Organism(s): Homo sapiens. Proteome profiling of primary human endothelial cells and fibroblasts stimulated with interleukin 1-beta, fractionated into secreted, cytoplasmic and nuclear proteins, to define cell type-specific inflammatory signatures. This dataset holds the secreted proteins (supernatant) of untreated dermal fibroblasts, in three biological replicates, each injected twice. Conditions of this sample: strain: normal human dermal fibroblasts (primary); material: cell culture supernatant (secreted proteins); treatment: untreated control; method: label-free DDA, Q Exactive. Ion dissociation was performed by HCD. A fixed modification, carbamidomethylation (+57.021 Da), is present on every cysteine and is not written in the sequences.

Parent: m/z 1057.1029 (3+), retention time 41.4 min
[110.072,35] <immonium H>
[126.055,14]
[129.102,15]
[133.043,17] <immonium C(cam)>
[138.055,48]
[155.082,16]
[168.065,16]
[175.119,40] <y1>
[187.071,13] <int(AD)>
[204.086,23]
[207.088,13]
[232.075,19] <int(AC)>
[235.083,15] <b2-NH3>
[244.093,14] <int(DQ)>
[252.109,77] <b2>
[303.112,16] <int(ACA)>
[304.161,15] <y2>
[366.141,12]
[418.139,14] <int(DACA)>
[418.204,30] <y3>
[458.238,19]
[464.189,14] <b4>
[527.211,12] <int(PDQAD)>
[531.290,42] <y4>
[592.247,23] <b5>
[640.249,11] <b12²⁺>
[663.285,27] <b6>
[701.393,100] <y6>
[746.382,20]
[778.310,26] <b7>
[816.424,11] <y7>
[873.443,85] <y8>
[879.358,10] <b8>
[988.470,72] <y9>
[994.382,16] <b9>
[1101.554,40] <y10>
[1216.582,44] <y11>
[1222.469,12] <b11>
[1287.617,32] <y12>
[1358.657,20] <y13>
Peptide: HNPDQADTDNNGEGDACAADIDGDGILNER (99%)
Monoisotopic mass: 3168.2923 Da
Matched intensity: 82%
Source protein: Thrombospondin-1 (THBS1, P07996)
Position in protein: 781-810
Protein's organism: Homo sapiens
Measured neutral mass: 3168.287 Da